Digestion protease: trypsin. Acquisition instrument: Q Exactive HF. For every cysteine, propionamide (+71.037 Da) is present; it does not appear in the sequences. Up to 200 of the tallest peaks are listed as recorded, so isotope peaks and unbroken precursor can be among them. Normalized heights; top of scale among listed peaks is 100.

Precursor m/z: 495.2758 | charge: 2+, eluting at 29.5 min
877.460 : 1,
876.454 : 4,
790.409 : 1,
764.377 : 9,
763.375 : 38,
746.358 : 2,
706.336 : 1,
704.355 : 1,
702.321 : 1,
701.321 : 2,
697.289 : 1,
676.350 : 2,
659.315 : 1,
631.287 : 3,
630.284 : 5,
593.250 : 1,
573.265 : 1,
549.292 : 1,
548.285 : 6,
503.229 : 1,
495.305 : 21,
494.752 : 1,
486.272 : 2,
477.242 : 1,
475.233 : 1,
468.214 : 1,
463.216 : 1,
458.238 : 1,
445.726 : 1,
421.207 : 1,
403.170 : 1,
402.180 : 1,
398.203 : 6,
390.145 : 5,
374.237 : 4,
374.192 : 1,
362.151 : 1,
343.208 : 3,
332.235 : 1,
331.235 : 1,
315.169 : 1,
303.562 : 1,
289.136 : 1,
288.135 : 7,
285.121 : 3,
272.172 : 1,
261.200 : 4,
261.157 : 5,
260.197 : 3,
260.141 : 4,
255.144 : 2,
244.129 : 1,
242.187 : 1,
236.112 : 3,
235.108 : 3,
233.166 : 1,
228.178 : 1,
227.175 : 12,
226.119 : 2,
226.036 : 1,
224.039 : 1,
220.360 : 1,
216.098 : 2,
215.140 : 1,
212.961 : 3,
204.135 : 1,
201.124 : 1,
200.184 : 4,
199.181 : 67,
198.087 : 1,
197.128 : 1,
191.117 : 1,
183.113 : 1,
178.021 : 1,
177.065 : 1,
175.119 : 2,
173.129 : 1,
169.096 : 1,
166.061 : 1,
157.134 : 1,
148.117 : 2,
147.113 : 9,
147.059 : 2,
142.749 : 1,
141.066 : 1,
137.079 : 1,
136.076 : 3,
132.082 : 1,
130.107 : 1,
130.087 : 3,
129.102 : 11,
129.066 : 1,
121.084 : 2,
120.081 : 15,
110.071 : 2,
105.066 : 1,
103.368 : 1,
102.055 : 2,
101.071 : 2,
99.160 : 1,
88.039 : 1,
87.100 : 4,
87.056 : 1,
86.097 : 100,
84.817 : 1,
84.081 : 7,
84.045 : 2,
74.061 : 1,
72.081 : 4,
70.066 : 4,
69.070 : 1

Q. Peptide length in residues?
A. A total of 8 residues.

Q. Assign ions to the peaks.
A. 147.113 = y1 +K, 261.157 = y2 +N, 374.237 = y3 +L, 548.285 = y4 +C, 676.350 = y5 +Q, 763.375 = y6 +S, 876.454 = y7 +I, 227.175 = b2 +II, 129.102 = y1-H2O, 130.087 = y1-NH3, 244.129 = y2-NH3, 659.315 = y5-NH3, 746.358 = y6-NH3, 199.181 = a2, 486.272 = p-H2O^2, 173.129 = int IS-CO, 183.113 = int IS-H2O, 198.087 = int SQ-H2O, 201.124 = int IS, 216.098 = int SQ, 260.141 = int CL-CO, 288.135 = int CL, 390.145 = int SQC, 402.180 = int CLN, 503.229 = int ISQC, 84.045 = imm Q-NH3, 84.081 = imm K-NH3, 86.097 = imm L/I, 87.056 = imm N, 101.071 = imm Q, 87.100 = imm L/I isotope, 130.107 = y1-H2O isotope, 148.117 = y1 isotope, 200.184 = a2 isotope, 228.178 = b2 isotope, 289.136 = int CL isotope, 549.292 = y4 isotope, 764.377 = y6 isotope, 877.460 = y7 isotope

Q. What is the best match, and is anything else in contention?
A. IISQCLNK
Probability: 0.99
Lower-ranked matches: none found

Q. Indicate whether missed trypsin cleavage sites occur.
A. No missed cleavages.

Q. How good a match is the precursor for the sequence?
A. The theoretical m/z is 495.2761, which gives an error of -0.5 ppm.

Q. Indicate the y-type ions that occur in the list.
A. y1, y2, y3, y4, y5, y6 and y7.

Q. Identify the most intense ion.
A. The peak at m/z 86.097 comes from imm L/I, that is, the immonium ion of leucine or isoleucine.